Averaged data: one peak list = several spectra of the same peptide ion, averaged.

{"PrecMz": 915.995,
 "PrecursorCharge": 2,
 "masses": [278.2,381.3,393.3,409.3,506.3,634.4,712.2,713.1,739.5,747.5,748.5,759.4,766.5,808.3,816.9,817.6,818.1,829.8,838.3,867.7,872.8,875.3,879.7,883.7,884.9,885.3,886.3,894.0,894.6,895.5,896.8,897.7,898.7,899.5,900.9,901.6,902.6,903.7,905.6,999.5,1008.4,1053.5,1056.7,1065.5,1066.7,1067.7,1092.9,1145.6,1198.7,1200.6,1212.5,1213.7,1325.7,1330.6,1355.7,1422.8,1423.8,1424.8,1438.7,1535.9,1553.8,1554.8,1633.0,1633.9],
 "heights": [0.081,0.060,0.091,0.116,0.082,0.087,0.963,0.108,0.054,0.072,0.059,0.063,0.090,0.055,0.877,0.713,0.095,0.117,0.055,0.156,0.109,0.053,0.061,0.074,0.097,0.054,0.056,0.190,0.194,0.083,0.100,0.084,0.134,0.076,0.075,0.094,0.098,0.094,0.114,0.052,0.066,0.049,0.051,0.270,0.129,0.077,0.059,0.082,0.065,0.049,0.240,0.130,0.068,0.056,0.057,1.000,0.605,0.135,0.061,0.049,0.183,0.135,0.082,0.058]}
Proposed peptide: PTPLPIFGNFLQIDMK
Conf.: very high
PTMs: none
Monoisotopic mass: 1829.9750 Da
Bonds covered: 11 of 15
Source protein: Cytochrome P450 2C12, female-specific (Cyp2c12, P11510)
Species: Rattus norvegicus
Order not shown by the fragments: P3-L4, P5-I6, Q12-I13, M15-K16
Fragment annotation: y(2) or b(3)-H2O = 278.2 | a(4) = 381.3 | y(3) = 393.3 | b(4) = 409.3 | b(5) or y(4) = 506.3 | y(5) = 634.4 | y(12)(2+) = 712.2 | y(6) = 747.5 | y(13)-H2O(2+) = 759.4 | b(7) = 766.5 | y(14)(2+) = 816.9 | y(15)(2+) = 867.7 | y(7) = 894.6 | y(7) iso1 = 895.5 | y(8) = 1008.4 | a(10) = 1056.7 | y(9) = 1065.5 | y(9) iso1 = 1066.7 | y(10) = 1212.5 | y(10) iso1 = 1213.7 | y(12) = 1422.8 | y(12) iso1 = 1423.8 | b(13) = 1438.7 | b(14) = 1553.8 | b(14) iso1 = 1554.8 | y(14) = 1633.0 | y(14) iso1 = 1633.9

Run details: Organism: Rattus norvegicus. Fragmented by CID. Fragment m/z values are accurate only to about 0.5.